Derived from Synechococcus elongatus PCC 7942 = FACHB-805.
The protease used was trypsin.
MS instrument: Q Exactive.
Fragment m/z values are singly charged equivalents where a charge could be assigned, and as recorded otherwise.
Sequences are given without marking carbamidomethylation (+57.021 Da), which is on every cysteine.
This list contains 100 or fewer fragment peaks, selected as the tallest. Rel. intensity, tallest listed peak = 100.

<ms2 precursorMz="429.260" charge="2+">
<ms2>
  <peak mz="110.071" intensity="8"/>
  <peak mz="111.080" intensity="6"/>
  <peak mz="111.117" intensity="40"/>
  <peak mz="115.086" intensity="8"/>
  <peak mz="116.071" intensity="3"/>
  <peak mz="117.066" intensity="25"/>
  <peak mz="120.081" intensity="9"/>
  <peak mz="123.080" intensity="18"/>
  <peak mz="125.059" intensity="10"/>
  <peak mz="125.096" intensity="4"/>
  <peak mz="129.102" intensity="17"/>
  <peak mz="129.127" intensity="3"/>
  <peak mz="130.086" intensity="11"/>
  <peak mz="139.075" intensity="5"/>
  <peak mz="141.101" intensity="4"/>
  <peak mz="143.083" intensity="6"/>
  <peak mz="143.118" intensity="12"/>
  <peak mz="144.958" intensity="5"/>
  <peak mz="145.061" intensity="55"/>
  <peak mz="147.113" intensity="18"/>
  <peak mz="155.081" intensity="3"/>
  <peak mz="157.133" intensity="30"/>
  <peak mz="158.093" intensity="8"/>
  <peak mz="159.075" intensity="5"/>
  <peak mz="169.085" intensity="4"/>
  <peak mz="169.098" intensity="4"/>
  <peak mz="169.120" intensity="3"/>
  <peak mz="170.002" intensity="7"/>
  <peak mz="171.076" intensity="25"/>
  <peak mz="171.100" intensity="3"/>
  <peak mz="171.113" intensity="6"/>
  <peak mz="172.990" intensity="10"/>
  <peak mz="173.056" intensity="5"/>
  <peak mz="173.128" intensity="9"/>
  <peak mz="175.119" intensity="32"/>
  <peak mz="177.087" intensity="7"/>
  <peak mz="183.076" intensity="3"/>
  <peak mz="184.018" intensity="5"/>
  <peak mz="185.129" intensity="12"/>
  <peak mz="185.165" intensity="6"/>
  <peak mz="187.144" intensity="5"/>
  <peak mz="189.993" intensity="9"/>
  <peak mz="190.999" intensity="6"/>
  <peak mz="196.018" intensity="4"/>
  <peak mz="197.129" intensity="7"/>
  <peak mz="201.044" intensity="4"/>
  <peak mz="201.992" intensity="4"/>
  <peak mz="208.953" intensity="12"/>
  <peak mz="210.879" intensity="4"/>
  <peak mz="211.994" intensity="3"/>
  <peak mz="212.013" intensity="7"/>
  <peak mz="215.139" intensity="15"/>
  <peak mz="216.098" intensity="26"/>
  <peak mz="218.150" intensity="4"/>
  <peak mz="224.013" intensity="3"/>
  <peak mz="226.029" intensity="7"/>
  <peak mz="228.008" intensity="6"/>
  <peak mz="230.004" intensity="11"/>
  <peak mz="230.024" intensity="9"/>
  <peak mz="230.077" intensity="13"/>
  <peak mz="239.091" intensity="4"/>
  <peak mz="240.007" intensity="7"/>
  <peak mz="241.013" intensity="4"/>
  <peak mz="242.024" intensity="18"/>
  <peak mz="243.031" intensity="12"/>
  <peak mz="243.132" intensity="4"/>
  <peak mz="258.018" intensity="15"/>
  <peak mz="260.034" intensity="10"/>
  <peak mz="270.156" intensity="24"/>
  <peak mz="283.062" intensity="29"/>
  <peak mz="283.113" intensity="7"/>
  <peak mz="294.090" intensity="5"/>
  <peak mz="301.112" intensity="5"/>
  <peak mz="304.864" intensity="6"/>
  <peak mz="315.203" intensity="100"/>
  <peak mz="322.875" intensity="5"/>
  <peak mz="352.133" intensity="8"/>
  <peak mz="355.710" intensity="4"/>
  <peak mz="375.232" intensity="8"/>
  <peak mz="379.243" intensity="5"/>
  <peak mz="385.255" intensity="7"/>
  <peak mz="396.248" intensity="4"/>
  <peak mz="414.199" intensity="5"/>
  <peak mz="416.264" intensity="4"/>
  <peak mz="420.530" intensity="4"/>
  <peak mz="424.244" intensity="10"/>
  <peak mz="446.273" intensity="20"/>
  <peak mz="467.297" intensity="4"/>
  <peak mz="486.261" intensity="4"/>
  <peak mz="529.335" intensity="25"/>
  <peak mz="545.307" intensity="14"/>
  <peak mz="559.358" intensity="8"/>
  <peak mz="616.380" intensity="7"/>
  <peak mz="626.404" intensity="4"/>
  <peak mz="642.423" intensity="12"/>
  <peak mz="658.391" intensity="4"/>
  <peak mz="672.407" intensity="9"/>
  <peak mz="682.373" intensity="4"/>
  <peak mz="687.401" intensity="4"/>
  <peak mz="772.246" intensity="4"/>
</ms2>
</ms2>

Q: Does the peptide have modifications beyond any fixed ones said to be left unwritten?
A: No modification to report.

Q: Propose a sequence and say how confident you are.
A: SGAITLPAK - 98%

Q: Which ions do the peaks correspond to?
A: 315.203 = y3+, 145.061 = b2+, 216.098 = b3+, 117.066 = a2+, 529.335 = y5+, 147.113 = y1+, 129.102 = y1-H2O+, 642.423 = y6+, 130.086 = y1-NH3+, 218.150 = y2+

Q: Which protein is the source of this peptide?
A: Beta sliding clamp (dnaN, P52023), residues 66 to 74 (not unique: other genes encoding it, 1).

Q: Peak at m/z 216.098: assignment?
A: Ion b3+ is the peak at m/z 216.098: the first 3 residues (SGA), charge 1+.